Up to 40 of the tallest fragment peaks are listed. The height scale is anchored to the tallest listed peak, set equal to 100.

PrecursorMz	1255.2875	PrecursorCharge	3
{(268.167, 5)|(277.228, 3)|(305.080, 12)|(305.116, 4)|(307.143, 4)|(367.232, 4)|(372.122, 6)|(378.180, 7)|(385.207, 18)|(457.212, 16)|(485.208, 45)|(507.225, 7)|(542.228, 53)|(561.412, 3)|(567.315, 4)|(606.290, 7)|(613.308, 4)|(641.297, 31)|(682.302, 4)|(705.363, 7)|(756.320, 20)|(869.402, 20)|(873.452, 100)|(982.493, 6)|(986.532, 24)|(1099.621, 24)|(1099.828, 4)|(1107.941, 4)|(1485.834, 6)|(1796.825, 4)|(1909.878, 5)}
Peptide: C[+39.9949]LDLGVDIIC[+57.0215]AQGGEGGGHTGDIATTILIPAVVEAC[+57.0215]K
Probability correct: 40%
Annotated peaks: internal PAV at 268.167, y2 at 307.143, internal PAVV at 367.232, b3 at 372.122, y3 at 378.180, internal DLGV at 385.207, a4 at 457.212, b4 at 485.208, y4 at 507.225, b5 at 542.228, internal PAVVEA at 567.315, y5 at 606.290, b6 at 641.297, y6 at 705.363, b7 at 756.320, b8 at 869.402, y8 at 873.452, b9 at 982.493, y9 at 986.532, y10 at 1099.621, y14 at 1485.834

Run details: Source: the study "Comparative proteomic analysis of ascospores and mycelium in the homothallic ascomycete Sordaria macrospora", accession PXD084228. Sample origin: Sordaria macrospora. Conditions of this sample: genotype: wild type; medium: SWG medium. Digested with trypsin. Acquired on Q Exactive HF with HCD.